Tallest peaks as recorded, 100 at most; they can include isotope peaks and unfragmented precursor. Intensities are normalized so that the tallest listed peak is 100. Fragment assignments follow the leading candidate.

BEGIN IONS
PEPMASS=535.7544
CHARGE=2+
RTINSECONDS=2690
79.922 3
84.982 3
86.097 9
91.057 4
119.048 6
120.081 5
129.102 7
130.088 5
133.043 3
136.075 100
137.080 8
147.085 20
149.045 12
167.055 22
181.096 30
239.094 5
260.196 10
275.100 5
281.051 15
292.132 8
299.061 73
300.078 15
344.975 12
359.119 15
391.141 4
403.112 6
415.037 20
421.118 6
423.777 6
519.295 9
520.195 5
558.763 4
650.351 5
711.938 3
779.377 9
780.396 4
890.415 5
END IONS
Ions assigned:
* 260.196 = y2+
* 519.295 = y4+
* 779.377 = y6+
* 292.132 = b2+
* 129.102 = y1-H2O+
* 130.088 = y1-NH3+
* 890.415 = y7-NH3+
* 275.100 = b2-NH3+
* 403.112 = int EMC[Carbamidomethyl]-H2O
* 421.118 = int EMC[Carbamidomethyl]
* 86.097 = imm. L/I
* 133.043 = imm. C(cam)
* 136.075 = imm. Y
* 137.080 = imm. Y isotope
Likeliest peptide: YQEMC[Carbamidomethyl]VIK (fairly high, 90%)
PTMs: carbamidomethylation on C5
Molecular formula: C46H75N11O14S2
Monoisotopic mass: 1069.4936 Da
Share of listed intensity explained: 40%
Bond coverage: 3 of 7
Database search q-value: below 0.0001
From protein: Capsular polysaccharide biosynthesis protein Cps4H (cps4H, A0A0H2UNF4)
Location: 363-370

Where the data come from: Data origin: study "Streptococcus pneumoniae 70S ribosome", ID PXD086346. Source organism: Streptococcus pneumoniae TIGR4. Recorded for this sample: strain: TIGR4; material: purified 70S ribosome; genotype: wild type; extract: in-gel trypsin digest, three gel slices. The protease here was trypsin. Spectra from Q Exactive HF.